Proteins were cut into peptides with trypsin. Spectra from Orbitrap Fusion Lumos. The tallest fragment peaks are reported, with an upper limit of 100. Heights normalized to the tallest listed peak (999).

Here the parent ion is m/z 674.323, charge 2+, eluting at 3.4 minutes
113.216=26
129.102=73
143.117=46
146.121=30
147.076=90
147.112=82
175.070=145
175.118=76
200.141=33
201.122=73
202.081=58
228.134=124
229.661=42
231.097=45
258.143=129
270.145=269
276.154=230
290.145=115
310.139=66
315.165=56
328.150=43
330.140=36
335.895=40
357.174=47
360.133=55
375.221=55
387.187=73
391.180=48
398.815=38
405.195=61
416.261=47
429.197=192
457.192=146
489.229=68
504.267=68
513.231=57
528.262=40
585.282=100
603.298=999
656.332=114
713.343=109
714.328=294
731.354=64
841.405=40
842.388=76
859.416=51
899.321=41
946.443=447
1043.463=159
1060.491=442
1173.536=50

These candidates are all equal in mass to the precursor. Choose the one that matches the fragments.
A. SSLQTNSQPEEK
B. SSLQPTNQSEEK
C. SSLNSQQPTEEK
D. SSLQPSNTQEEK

C, that is, SSLNSQQPTEEK. For the b and y ions, the match counts are 5 for A, 5 for B, 11 for C and 6 for D.

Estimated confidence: almost certain, 99%
Annotated peaks:
129.102 → y1-H2O
147.076 → a2
147.112 → y1
175.070 → b2
201.122 → internal-SL
202.081 → internal-NS
228.134 → internal-LN
231.097 → internal-TE
258.143 → y2-H2O
270.145 → b3-H2O
276.154 → y2
310.139 → internal-PTE-H2O
315.165 → internal-SLN
328.150 → internal-PTE
330.140 → internal-NSQ
357.174 → y6-H2O++
387.187 → y3-H2O
405.195 → y3
457.192 → internal-PTEE
489.229 → b5
585.282 → y5-H2O
603.298 → y5
713.343 → y6-H2O
714.328 → y6-NH3
731.354 → y6
841.405 → y7-H2O
842.388 → b8
859.416 → y7
946.443 → y8
1043.463 → y9-NH3
1060.491 → y9